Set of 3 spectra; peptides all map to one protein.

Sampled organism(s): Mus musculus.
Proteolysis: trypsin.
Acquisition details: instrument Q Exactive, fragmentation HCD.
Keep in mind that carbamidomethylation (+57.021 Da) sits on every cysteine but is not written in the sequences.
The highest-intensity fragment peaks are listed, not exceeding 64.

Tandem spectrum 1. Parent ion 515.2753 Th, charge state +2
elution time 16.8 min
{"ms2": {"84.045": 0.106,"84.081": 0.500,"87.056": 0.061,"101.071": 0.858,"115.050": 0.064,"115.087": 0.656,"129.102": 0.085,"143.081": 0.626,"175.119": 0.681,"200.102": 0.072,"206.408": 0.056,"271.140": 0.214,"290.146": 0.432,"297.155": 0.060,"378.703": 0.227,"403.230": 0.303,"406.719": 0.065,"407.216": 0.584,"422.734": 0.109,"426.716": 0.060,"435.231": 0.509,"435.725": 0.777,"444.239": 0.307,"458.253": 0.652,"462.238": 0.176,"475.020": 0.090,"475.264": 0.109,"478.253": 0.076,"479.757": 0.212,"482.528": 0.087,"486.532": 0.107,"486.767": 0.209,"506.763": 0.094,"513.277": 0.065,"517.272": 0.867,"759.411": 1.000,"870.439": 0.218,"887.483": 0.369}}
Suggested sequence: AAQK[GG]NIDR
Estimated probability: 99%
Fragment annotation: 759.411 y5, 517.272 y4, 101.071 immonium Q, 435.725 y6-17(2+), 175.119 y1, 115.087 a2, 143.081 b2, 435.231 y6-18(2+), 290.146 y2, 444.239 y6(2+), 403.230 y3, 870.439 y6-17, 271.140 b3, 479.757 y7(2+), 84.045 immonium Q-17, 506.763 parent-17(2+), 200.102 AQ internal, 513.277 b4, 87.056 immonium N

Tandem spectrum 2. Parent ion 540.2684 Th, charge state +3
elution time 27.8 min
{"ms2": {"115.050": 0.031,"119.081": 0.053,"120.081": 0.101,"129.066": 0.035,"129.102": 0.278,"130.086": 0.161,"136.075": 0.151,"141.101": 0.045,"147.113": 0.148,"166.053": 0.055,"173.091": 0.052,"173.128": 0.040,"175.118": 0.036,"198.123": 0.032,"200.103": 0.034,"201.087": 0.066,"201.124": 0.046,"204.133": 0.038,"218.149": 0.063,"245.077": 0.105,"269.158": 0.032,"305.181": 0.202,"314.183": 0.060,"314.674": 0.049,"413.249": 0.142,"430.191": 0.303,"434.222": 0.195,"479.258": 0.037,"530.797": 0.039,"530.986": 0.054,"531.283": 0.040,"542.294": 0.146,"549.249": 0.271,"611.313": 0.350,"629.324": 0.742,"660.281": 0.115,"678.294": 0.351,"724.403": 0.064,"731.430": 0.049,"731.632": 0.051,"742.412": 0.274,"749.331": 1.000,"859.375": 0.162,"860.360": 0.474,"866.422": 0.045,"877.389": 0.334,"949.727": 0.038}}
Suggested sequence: K[GG]AVESIQAEDESAK
Estimated probability: 99%
Fragment annotation: 749.331 y7, 629.324 b5, 860.360 y8-17, 678.294 y6, 611.313 b5-18, 877.389 y8, 430.191 y8-18(2+), 129.102 y1-18, 742.412 b6, 549.249 y5, 305.181 y3, 434.222 y4, 859.375 y8-18, 130.086 y1-17, 147.113 y1, 542.294 b4, 413.249 b3, 660.281 y6-18, 245.077 ED internal, 201.087 AE internal, 724.403 b6-18, 218.149 y2, 314.183 b2, 173.091 AE-28 internal, 201.124 y2-17, 200.103 QA internal, 198.123 b3-18(2+)

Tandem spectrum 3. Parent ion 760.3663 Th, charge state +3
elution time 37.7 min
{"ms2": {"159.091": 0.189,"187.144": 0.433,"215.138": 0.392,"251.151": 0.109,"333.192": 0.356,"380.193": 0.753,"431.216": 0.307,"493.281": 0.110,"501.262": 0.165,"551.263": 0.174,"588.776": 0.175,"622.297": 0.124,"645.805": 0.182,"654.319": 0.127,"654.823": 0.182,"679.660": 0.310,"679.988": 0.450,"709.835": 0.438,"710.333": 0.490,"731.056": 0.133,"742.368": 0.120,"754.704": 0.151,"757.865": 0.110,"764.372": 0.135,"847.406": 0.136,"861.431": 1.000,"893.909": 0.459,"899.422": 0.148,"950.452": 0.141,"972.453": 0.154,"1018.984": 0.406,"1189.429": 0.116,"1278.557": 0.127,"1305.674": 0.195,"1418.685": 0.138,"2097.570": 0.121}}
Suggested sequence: IEHLK[GG]EHSSDQPAAASMWK
Estimated probability: 99%
Fragment annotation: 861.431 y8, 380.193 b3, 710.333 b11(2+) M+1, 893.909 y15(2+), 679.988 y17(3+) M+1, 709.835 b11(2+), 1018.984 y17(2+), 215.138 a2, 333.192 y2, 679.660 y17(3+), 431.216 y8(2+), 159.091 immonium W, 645.805 b10(2+), 551.263 y4, 501.262 b7(2+), 972.453 y9-17, 899.422 b16-18(2+), 950.452 y16(2+), 764.372 y7, 1278.557 y12, 622.297 y5, 493.281 b4, 251.151 HL internal

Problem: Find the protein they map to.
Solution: E3 ubiquitin-protein transferase MAEA (Maea, Q4VC33).

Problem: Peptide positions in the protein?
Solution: AAQKNIDR (35-42), KAVESIQAEDESAK (84-97), IEHLKEHSSDQPAAASMWK (103-121).

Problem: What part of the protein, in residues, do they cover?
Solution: Covered residues: 41/396 (10%).